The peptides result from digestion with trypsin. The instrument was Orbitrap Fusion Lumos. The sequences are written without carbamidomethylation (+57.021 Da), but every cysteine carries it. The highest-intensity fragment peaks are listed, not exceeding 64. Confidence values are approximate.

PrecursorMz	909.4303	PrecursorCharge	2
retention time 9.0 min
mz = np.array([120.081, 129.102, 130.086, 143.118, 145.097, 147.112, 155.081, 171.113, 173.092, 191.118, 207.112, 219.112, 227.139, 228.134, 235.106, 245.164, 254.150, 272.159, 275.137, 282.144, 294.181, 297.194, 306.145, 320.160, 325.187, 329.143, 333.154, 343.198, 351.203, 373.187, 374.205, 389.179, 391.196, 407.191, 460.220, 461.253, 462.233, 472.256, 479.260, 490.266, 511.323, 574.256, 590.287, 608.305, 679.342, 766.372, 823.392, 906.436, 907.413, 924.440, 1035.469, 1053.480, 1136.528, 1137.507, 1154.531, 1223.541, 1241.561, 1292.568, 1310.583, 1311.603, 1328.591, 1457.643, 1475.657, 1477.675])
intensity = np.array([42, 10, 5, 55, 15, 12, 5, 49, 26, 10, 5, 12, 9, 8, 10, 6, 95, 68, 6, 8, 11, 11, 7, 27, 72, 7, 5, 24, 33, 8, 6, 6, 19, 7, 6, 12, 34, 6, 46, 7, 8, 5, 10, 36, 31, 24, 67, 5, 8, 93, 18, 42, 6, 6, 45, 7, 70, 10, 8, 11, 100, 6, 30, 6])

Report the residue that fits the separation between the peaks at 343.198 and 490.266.
Spacing 147.068 -> phenylalanine (F), residue mass 147.068.

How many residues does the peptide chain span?
The peptide is 18 residues long.

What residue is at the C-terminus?
K (lysine).

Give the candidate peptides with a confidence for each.
AVTAFSSTETGSAEQGFK
Match confidence: firm

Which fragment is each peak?
120.081 → immonium F
129.102 → y1-H2O
130.086 → y1-NH3
143.118 → a2
145.097 → internal TA-CO
147.112 → y1
155.081 → internal TA-H2O
171.113 → b2
173.092 → internal TA
191.118 → internal AF-CO
207.112 → internal FS-CO
219.112 → internal AF
235.106 → internal FS
254.150 → b3-H2O
272.159 → b3
294.181 → y2
306.145 → internal AFS
320.160 → internal TAF
325.187 → b4-H2O
329.143 → internal AEQ
333.154 → internal QGF
343.198 → b4
351.203 → y3
407.191 → internal TAFS
461.253 → y4-H2O
462.233 → y4-NH3
472.256 → b5-H2O
479.260 → y4
490.266 → b5
590.287 → y5-H2O
608.305 → y5
679.342 → y6
766.372 → y7
823.392 → y8
906.436 → y9-H2O
907.413 → y9-NH3
924.440 → y9
1035.469 → y10-H2O
1053.480 → y10
1136.528 → y11-H2O
1137.507 → y11-NH3
1154.531 → y11
1241.561 → y12
1310.583 → y13-H2O
1328.591 → y13
1457.643 → y14-H2O
1475.657 → y14